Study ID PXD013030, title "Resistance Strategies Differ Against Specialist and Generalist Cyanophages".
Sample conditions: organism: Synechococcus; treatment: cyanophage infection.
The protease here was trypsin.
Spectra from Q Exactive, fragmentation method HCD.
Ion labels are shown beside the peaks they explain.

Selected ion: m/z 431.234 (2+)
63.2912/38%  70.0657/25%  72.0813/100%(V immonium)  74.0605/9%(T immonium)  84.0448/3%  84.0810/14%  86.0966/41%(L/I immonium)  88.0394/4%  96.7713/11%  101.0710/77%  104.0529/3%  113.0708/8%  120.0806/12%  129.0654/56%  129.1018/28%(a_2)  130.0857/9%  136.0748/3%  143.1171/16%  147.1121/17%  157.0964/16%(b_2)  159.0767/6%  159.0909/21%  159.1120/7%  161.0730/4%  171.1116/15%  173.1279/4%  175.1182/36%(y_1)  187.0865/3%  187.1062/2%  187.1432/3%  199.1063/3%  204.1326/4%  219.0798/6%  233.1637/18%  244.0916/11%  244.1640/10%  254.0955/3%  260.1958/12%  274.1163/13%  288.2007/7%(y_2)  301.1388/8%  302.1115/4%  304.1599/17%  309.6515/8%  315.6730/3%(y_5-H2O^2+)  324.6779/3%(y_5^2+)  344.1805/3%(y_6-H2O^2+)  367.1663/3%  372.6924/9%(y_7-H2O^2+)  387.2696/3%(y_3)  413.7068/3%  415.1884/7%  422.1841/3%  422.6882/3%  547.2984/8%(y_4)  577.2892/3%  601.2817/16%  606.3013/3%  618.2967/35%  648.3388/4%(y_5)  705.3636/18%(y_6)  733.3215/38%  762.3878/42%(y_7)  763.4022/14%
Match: VGGTC(cam)VIR
Assignment confidence: 99%
Modifications: carbamidomethylation on C5; Monoisotopic mass: 860.4538 Da; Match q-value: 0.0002; Residues whose order the peaks leave open: none